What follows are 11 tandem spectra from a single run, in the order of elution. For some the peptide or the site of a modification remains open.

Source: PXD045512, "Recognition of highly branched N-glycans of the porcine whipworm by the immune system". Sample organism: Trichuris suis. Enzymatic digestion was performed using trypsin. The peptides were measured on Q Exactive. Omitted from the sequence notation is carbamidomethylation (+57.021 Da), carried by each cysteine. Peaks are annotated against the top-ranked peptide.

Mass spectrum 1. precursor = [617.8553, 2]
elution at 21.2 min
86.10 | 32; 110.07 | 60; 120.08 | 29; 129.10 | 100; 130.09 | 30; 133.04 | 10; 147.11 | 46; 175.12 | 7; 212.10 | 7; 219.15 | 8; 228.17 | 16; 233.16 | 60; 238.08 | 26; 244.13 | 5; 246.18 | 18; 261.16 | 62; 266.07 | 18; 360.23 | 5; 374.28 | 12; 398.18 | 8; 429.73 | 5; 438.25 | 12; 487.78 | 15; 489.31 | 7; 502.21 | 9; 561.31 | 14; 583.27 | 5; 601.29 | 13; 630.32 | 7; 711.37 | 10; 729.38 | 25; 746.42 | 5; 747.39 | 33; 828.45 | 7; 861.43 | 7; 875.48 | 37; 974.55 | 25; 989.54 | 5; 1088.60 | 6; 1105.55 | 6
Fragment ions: 147.11: y1 +K, 246.18: y2 +V, 374.28: y3 +K, 489.31: y4 +D, 747.39: y6 +EE, 875.48: y7 +K, 438.25: y7^2, 974.55: y8 +V, 487.78: y8^2, 561.31: y9^2 +F, 261.16: b2 +LF, 360.23: b3 +V, 861.43: b7, 989.54: b8 +K, 1088.60: b9 +V, 129.10: y1-18, 130.09: y1-17, 228.17: y2-18, 429.73: y7-17^2, 729.38: b6-17, 233.16: a2, 244.13: internal DK, 502.21: internal KEED, 86.10: immonium L/I, 120.08: immonium F
Proposed sequence: LFVKEEDKVK
Probability correct: 99%

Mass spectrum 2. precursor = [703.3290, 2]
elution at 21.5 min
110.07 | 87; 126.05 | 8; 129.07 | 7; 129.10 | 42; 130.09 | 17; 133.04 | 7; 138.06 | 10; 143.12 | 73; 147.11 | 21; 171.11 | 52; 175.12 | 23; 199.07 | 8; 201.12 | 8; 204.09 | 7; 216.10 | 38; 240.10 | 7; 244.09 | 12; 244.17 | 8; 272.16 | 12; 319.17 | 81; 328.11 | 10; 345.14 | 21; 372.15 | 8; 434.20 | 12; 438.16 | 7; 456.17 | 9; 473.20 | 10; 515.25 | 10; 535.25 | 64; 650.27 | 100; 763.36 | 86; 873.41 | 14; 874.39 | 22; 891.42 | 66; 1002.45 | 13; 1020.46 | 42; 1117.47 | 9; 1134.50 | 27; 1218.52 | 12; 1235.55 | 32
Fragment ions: 175.12: y1 +R, 319.17: y3 +GS, 434.20: y4 +D, 535.25: y5 +T, 650.27: y6 +D, 763.36: y7 +I, 891.42: y8 +Q, 1020.46: y9 +E, 1134.50: y10 +N, 1235.55: y11 +T, 171.11: b2 +AV, 272.16: b3 +T, 515.25: b5 +NE, 873.41: y8-18, 874.39: y8-17, 1002.45: y9-18, 1117.47: y10-17, 1218.52: y11-17, 143.12: a2, 244.17: a3, 201.12: internal VT, 216.10: internal TN, 244.09: internal NE, 345.14: internal TNE, 372.15: internal NEQ, 473.20: internal TNEQ
Proposed sequence: AVTNEQIDTDGSR
Probability correct: 99%

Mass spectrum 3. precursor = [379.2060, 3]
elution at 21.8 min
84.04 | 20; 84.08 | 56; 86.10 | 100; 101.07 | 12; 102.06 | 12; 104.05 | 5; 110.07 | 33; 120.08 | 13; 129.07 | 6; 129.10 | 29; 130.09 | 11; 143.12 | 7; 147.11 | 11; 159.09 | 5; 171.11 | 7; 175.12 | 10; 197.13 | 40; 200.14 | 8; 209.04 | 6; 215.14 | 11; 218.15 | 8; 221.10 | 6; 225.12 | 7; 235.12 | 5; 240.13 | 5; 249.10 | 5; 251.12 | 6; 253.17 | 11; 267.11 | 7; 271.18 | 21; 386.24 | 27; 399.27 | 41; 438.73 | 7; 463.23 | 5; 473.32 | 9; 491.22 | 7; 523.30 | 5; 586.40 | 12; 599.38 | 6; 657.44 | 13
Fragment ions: 147.11: y1 +K, 218.15: y2 +A, 386.24: y4 +PA, 523.30: y5 +H, 129.10: y1-18, 130.09: y1-17, 200.14: y2-18, 271.18: y3-18, 438.73: y8-17^2, 225.12: b2-18, 102.06: a1, 215.14: a2, 240.13: internal PAA, 84.04: immonium E-18, 84.08: immonium K-17, 86.10: immonium L/I, 101.07: immonium Q, 110.07: immonium H
Proposed sequence: ELQIEHPAAK
Probability correct: 90%

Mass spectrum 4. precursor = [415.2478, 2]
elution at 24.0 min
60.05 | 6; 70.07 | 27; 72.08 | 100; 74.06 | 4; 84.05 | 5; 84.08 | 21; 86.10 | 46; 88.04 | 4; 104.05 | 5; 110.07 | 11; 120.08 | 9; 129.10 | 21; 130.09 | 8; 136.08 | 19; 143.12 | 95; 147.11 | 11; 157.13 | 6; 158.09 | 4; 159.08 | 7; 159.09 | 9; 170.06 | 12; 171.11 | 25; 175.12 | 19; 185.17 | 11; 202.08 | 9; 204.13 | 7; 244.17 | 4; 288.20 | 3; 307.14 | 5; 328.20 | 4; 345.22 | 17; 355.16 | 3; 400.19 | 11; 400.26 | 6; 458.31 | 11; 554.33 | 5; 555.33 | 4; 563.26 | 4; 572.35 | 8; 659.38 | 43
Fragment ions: 175.12: y1 +R, 288.20: y2 +L, 345.22: y3 +G, 458.31: y4 +L, 572.35: y5 +N, 659.38: y6 +S, 171.11: b2 +AV, 158.09: y1-17, 328.20: y3-17, 555.33: y5-17, 355.16: b4-17, 143.12: a2, 202.08: internal SN, 60.05: immonium S, 72.08: immonium V, 86.10: immonium L/I
Proposed sequence: AVSNLGLR
Probability correct: 99%

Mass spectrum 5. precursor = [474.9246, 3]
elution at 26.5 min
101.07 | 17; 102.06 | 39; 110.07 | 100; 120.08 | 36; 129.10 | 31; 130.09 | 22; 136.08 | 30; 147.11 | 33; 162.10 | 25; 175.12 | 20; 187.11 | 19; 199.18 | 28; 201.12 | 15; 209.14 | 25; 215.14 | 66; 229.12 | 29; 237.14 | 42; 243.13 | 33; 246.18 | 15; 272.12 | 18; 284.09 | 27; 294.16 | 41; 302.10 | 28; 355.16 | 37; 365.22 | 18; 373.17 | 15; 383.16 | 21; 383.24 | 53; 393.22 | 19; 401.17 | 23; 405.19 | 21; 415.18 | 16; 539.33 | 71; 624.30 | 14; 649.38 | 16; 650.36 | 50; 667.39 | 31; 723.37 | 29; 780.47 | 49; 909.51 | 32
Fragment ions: 147.11: y1 +K, 246.18: y2 +V, 383.24: y3 +H, 539.33: y5 +GV, 667.39: y6 +Q, 780.47: y7 +L, 909.51: y8 +E, 243.13: b2 +IE, 415.18: b4 +GD, 129.10: y1-18, 130.09: y1-17, 650.36: y6-17, 215.14: a2, 201.12: internal VE-28, 209.14: internal VH-28, 229.12: internal VE, 237.14: internal VH, 272.12: internal GDV, 284.09: internal EGD-18, 294.16: internal GVH, 302.10: internal EGD, 393.22: internal GVHV, 401.17: internal EGDV, 101.07: immonium Q, 102.06: immonium E, 110.07: immonium H
Proposed sequence: IEGDVELQGVHVK
Probability correct: 99%

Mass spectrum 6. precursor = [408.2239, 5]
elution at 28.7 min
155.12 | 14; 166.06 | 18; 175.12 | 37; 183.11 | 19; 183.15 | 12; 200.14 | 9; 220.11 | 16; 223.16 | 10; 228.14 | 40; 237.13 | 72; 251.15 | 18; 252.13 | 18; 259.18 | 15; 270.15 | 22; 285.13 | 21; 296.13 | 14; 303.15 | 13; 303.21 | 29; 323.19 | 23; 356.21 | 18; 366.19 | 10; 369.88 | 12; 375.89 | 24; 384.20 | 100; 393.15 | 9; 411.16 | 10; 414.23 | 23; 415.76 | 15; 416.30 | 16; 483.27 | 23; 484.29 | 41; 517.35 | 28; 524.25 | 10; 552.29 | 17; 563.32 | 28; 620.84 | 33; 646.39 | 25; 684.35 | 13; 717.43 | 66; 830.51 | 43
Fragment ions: 175.12: y1 +R, 303.21: y2 +K, 517.35: y4 +TL, 259.18: y4^2, 646.39: y5 +E, 717.43: y6 +A, 830.51: y7 +L, 415.76: y7^2, 484.29: y8^2 +H, 323.19: y8^3, 563.32: y10^2 +GT, 375.89: y10^3, 620.84: y11^2 +D, 414.23: y11^3, 237.13: b2 +VH, 384.20: b3 +F, 483.27: b4 +V, 684.35: b6 +SN, 200.14: y3-17^2, 366.19: b3-18, 552.29: b5-18, 356.21: a3, 223.16: internal HL-28, 251.15: internal HL, 285.13: internal HF, 296.13: internal GTH, 411.16: internal DGTH
Proposed sequence: VHFVSNIDGTHLAETLKR
Probability correct: 99%

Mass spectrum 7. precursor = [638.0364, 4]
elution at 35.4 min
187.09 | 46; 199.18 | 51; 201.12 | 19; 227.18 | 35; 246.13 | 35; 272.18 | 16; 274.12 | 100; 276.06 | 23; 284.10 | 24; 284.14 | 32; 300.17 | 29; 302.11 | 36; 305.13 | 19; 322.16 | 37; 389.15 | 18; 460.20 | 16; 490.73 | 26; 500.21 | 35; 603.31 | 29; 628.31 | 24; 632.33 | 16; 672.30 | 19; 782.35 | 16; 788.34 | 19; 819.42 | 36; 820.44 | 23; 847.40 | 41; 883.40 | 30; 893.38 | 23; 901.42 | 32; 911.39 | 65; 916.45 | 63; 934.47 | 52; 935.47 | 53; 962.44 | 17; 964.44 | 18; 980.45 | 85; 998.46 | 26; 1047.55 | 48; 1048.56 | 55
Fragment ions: 672.30: y5, 901.42: y7 +TQ, 998.46: y8 +P, 302.11: b2 +DW, 782.35: y6-18, 883.40: y7-18, 934.47: y8-64, 980.45: y8-18, 490.73: y8-18^2, 284.10: b2-18, 911.39: b7-18, 274.12: a2, 389.15: internal DCL, 460.20: internal CLW, 500.21: internal PWTD, 935.47: y8-64 iso1
Proposed sequence: DWKPWTDCLWYPTQNM(ox)YTK
Probability correct: 60%

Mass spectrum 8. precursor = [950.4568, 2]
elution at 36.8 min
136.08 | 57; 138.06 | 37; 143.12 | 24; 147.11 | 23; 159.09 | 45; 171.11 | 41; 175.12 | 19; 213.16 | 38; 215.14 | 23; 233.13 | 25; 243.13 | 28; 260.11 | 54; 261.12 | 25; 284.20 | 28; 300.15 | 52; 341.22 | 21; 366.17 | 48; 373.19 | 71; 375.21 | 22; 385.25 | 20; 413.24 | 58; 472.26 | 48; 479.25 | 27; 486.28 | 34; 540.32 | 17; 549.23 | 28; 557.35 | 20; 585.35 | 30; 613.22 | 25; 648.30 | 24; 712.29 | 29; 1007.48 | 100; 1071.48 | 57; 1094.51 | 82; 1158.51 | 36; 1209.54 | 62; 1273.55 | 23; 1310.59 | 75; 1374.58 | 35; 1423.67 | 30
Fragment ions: 175.12: y1 +R, 613.22: y4 +M(ox)CM, 712.29: y5 +V, 1071.48: y8 +PYV, 1158.51: y9 +S, 1273.55: y10 +D, 1374.58: y11 +T, 171.11: b2 +IG, 284.20: b3 +I, 413.24: b4 +E, 549.23: y4-64, 648.30: y5-64, 1007.48: y8-64, 1094.51: y9-64, 1209.54: y10-64, 1310.59: y11-64, 1423.67: y12-64, 143.12: a2, 385.25: a4, 300.15: internal GIE, 136.08: immonium Y
Proposed sequence: IGIELTDSPYVVM(ox)CMR
Probability correct: 60%
Competing matches: IGIELTDSPYVVMCM(ox)R (35%)

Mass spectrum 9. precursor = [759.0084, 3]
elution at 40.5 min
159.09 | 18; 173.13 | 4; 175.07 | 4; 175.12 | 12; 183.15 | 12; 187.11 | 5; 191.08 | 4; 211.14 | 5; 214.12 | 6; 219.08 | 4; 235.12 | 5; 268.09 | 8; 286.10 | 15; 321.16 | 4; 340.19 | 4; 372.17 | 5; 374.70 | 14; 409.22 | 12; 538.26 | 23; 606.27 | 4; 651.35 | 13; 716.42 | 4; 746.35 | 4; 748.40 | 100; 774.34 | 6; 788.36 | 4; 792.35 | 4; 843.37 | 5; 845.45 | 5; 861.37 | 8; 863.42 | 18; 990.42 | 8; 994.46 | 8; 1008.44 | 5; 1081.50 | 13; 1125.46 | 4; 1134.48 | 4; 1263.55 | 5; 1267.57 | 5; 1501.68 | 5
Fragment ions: 175.12: y1 +R, 409.22: y3 +AY, 538.26: y4 +E, 651.35: y5 +I, 748.40: y6 +P, 374.70: y6^2, 863.42: y7 +D, 994.46: y8 +M, 1081.50: y9 +S, 1267.57: y10 +W, 1501.68: y12 +SF, 774.34: b7, 861.37: b8 +S, 1008.44: b9 +F, 321.16: y2-17, 286.10: b3-18, 843.37: b8-18, 1263.55: b11-18, 175.07: a2, 746.35: a7, 183.15: internal PI-28, 187.11: internal VS, 191.08: internal SM-28, 211.14: internal PI, 219.08: internal SM, 340.19: internal PIE, 372.17: internal SFH, 159.09: immonium W
Proposed sequence: DSTVSFHSFWSMDPIEAYR
Probability correct: 99%

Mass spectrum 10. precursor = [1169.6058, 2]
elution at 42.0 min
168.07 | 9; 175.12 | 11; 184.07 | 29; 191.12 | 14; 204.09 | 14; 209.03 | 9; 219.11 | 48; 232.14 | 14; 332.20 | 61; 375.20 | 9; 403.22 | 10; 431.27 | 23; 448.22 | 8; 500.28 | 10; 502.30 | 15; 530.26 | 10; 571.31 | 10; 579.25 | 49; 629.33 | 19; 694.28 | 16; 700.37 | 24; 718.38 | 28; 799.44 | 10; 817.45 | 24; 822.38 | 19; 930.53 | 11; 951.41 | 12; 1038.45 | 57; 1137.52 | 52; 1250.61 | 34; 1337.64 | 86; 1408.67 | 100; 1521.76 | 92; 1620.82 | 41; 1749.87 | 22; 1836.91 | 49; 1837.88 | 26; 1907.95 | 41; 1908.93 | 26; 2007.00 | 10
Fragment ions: 175.12: y1 +R, 232.14: y2 +G, 448.22: y4 +SE, 579.25: y5 +M, 694.28: y6 +D, 822.38: y7 +K, 1038.45: y9 +SE, 1137.52: y10 +V, 1250.61: y11 +L, 1337.64: y12 +S, 1408.67: y13 +A, 1521.76: y14 +L, 1620.82: y15 +V, 1749.87: y16 +E, 1836.91: y17 +S, 1907.95: y18 +A, 2007.00: y19 +V, 219.11: b2 +AF, 332.20: b3 +L, 431.27: b4 +V, 502.30: b5 +A, 718.38: b7 +SE, 817.45: b8 +V, 930.53: b9 +L, 700.37: b7-18, 799.44: b8-18, 191.12: a2
Proposed sequence: AFLVASEVLASLVSEKDMSEGR
Probability correct: 99%

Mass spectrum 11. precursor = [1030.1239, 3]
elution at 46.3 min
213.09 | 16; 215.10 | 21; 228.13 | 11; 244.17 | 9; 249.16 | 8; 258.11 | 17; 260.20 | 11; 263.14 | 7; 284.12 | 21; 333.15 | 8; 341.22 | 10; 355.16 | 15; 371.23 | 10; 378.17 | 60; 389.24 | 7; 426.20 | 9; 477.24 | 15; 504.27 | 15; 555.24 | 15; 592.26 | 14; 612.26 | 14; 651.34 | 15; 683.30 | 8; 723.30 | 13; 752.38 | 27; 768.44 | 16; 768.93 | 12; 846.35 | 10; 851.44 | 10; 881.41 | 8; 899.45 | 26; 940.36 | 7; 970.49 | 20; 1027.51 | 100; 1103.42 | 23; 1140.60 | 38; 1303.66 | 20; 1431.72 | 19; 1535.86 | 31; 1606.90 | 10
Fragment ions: 260.20: y2 +LK, 389.24: y3 +E, 504.27: y4 +D, 651.34: y5 +F, 752.38: y6 +T, 899.45: y7 +F, 970.49: y8 +A, 1027.51: y9 +G, 1140.60: y10 +L, 1303.66: y11 +Y, 1431.72: y13 +GA, 215.10: b2 +DV, 378.17: b3 +Y, 477.24: b4 +V, 592.26: b5 +D, 723.30: b6 +M, 940.36: b8 +CG, 1103.42: b9 +Y, 371.23: y3-18, 213.09: internal PD, 258.11: internal DAA, 263.14: internal VY, 284.12: internal PDA, 355.16: internal PDAA, 426.20: internal PDAAA, 555.24: internal PDAAAE
Proposed sequence: DVYVDMCGYPDAAAEGAYLGAFTFDELK
Probability correct: 99%